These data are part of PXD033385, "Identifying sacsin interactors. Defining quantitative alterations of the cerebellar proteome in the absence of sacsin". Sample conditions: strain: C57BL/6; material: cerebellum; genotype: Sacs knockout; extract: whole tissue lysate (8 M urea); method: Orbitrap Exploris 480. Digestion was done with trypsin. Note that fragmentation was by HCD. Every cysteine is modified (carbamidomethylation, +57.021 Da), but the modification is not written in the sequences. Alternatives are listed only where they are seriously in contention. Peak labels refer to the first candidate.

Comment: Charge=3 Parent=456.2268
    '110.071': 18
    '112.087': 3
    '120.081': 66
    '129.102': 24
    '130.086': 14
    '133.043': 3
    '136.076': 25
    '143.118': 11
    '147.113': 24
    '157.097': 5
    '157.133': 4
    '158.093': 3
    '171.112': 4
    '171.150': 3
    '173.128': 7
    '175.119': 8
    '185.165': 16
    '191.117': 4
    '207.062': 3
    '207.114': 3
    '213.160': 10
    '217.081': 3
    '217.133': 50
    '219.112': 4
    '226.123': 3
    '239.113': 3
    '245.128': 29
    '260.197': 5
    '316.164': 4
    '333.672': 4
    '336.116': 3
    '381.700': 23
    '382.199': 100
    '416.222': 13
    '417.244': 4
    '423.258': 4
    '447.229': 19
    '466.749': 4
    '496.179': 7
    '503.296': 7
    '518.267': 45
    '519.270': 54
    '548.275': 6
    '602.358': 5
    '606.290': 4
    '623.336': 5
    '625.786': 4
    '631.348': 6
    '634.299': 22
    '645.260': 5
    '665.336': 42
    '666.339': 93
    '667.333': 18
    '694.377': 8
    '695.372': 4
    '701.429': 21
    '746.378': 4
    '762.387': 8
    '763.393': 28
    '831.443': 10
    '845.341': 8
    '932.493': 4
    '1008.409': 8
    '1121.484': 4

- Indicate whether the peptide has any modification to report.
  No.

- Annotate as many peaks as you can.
  147.113: y1 +K, 260.197: y2 +L, 423.258: y3 +Y, 623.336: y5 +AE, 694.377: y6 +A, 831.443: y7 +H, 416.222: y7^2+, 932.493: y8 +T, 466.749: y8^2+, 548.275: y9^2+ +Y, 634.299: y11^2+ +GD, 157.097: b2 +VG, 130.086: y1-NH3, 625.786: y11-NH3^2+, 129.102: a2, 110.071: Imm-H, 136.076: Imm-Y

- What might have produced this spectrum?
  VGDYTHAAEYLK
Conf.: secure
Apparently also in the isolation window: FPFAANSR (2+, m/z 455.23): 175.119: y1, 245.128: b2, 447.229: y4, 518.267: y5, 665.336: y6, 762.387: y7